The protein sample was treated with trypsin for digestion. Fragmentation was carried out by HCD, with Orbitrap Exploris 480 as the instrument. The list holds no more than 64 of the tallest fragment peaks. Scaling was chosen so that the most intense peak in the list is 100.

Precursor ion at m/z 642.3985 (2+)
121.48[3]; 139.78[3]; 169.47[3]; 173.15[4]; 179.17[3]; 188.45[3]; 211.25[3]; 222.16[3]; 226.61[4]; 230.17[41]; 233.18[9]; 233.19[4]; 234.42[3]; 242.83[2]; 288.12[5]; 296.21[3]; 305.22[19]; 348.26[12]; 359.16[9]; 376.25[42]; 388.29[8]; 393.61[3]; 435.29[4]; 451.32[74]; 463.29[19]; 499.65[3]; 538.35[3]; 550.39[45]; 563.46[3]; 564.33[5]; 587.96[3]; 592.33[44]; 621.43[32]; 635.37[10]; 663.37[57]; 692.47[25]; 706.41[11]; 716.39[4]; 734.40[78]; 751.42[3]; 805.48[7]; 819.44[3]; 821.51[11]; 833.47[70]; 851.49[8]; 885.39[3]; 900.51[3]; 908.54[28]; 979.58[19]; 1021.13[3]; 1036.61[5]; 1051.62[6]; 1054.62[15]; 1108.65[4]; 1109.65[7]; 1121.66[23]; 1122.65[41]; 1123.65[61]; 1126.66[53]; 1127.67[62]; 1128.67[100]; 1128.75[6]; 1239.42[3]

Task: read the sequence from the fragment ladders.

The precursor's neutral mass is 1282.782 Da, given m/z 642.3985 and charge 2+.

From the C-terminus, the y series, with water plus one proton (19.018) as its origin:
y1 451.32: +432.30 = K(+304.21)
y2 550.39: +99.07 = V
y3 621.43: +71.04 = A
y4 692.47: +71.04 = A
y5 821.51: +129.04 = E
y6 908.54: +87.03 = S
From the last y ion up to MH+: 375.25 = A with the terminal +304.21

With a proton (1.007) as the starting point, the b ladder from the N-terminus reads:
b1 376.25: +375.24 = A with the terminal +304.21
b2 463.29: +87.04 = S
b3 592.33: +129.04 = E
b4 663.37: +71.04 = A
b5 734.40: +71.03 = A
b6 833.47: +99.07 = V
From: last b ion; to: whole peptide (MH+ - H2O); difference: 432.31 = K(+304.21)

Matched peptide: [TMTpro]-ASEAAVK[TMTpro]. Calculated mass: 1282.774 Da.

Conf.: 99%
Peak labels: [(288.12, "int SEA"), (305.22, "whole tag"), (348.26, "a1+"), (359.16, "int SEAA"), (376.25, "b1+"), (435.29, "a2+"), (451.32, "y1+"), (463.29, "b2+"), (550.39, "y2+"), (564.33, "a3+"), (592.33, "b3+"), (621.43, "y3+"), (635.37, "a4+"), (663.37, "b4+"), (692.47, "y4+"), (706.41, "a5+"), (716.39, "b5-H2O+"), (734.40, "b5+"), (805.48, "a6+"), (821.51, "y5+"), (833.47, "b6+"), (908.54, "y6+")]